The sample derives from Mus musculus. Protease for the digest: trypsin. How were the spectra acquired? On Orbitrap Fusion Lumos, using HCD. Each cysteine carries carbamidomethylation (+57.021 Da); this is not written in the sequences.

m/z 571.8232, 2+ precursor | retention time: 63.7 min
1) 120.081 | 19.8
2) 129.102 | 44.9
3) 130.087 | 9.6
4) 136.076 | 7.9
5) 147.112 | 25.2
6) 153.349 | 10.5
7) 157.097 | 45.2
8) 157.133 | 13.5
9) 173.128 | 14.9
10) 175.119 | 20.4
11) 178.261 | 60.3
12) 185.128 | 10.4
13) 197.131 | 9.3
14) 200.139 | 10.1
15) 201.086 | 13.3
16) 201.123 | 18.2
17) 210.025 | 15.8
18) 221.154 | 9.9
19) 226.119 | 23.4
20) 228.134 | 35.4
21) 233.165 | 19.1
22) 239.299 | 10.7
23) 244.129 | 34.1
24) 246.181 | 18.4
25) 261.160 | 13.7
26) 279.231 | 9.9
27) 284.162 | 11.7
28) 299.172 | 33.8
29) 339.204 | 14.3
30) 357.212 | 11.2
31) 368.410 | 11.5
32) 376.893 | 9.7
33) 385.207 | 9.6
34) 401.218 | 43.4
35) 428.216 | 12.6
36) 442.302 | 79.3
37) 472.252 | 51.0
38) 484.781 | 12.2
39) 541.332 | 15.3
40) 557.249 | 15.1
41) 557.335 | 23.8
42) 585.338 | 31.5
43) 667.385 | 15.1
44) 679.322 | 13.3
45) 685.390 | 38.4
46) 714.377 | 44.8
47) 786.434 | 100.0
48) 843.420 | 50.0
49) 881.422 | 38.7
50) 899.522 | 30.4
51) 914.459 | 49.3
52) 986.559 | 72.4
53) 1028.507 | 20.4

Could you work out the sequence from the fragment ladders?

Charge 2+ and m/z 571.8232 put the neutral mass of the precursor at 1141.632 Da.

y ions in order from the C-terminus, measured from water plus a proton (19.018):
y1 147.112: +128.094 = K
y2 246.181: +99.069 = V
y4 442.302: +196.121 = a gap (could be P + V, in either order)
y5 557.335: +115.033 = D
y6 685.390: +128.055 = Q
y7 786.434: +101.044 = T
y8 899.522: +113.088 = L/I
y9 986.559: +87.037 = S
Delta mass, final y ion to intact peptide (MH+): 156.08 = a gap (could be G + V, in either order)

The b ions, taken from the N-terminus, build up from a proton (1.007):
b(n) 157.097: +156.090 = a gap (could be R, or G + V, in either order)
b(n) 244.129: +87.032 = S
b(n) 357.212: +113.083 = L/I

The steps fix {156.090}SLTQD{196.121}VK, where a mass stands for residues that they leave open. Any L could be I.

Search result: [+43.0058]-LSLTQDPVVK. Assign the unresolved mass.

Gap 156.090 -> [+43.0058]-L (156.090)
Gap 196.121 -> PV (196.121)
Total: 1141.634 Da calculated, 1141.632 Da from the precursor.

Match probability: 90%
What each peak is: a1+ = 129.102, y1-NH3+ = 130.087, y1+ = 147.112, b1+ = 157.097, internal-SL-CO = 173.128, internal-PV = 197.131, internal-SL = 201.123, b2-H2O+ = 226.119, b2+ = 244.129, y2+ = 246.181, b3-H2O+ = 339.204, b3+ = 357.212, y7-NH3++ = 385.207, y4+ = 442.302, y9-H2O++ = 484.781, y5+ = 557.335, y6-H2O+ = 667.385, y6+ = 685.390, y7+ = 786.434, y8+ = 899.522, y9+ = 986.559